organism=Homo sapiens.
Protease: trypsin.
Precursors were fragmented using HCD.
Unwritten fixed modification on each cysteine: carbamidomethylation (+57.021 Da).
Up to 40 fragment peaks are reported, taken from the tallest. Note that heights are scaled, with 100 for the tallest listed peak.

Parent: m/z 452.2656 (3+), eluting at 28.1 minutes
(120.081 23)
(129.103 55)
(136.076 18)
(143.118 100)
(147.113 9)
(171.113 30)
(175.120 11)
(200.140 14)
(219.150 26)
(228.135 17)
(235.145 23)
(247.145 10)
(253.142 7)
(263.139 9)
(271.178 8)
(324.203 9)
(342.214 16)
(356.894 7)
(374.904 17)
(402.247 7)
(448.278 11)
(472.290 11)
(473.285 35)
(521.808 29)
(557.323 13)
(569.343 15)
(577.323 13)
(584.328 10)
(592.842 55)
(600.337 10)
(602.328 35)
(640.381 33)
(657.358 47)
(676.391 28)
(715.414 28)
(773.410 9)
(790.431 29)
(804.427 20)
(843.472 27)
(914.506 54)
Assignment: (+42.01)-KAAKAQLEAQVR - confident, 99%
Precursor mass error: +1.6 ppm | Intensity explained: 56% | Cleavages seen: 10 of 11 | Protein match: Protein FAM9A (FAM9A, Q8IZU1) | Location: 54-65 | Protein's organism: Homo sapiens | Measured neutral mass: 1353.775 Da | Order not fixed by the main ion series: Q10-V11
Peak annotations: a1 (143.118); y11++ (592.842); y8 (914.506); y4 (473.285); y5 (602.328); b6 (640.381); b1 (171.113); y9++ (521.808); y6 (715.414); y7 (843.472); internal QV (228.135); internal AAKA (342.214); internal AK (200.140); y10++ (557.323); y1 (175.120); y11-NH3++ (584.328); internal AAK (271.178); y3 (402.247)